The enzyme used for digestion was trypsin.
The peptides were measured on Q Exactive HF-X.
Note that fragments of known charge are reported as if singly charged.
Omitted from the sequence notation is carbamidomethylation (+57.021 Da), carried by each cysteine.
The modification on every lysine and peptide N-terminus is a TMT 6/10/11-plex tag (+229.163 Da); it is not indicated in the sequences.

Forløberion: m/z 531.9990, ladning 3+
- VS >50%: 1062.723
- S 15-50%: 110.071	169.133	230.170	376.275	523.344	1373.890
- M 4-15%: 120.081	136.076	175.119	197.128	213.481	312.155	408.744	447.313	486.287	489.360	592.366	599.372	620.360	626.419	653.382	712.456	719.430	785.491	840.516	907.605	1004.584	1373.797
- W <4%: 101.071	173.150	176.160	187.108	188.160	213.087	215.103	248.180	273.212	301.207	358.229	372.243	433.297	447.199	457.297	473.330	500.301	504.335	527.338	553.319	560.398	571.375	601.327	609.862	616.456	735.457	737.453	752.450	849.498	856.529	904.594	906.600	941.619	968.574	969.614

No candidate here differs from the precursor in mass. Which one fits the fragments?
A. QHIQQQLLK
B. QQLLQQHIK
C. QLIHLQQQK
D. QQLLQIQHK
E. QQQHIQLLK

Option B: QQLLQQHIK.

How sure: 99%
Ions assigned:
  101.071 imm Q
  110.071 imm H
  230.170 intact tag
  358.229 b1
  376.275 y1
  486.287 b2
  489.360 y2
  553.319 b7²⁺
  571.375 a3
  599.372 b3
  609.862 b8²⁺
  626.419 y3
  712.456 b4
  737.453 y4-NH3
  840.516 b5
  968.574 b6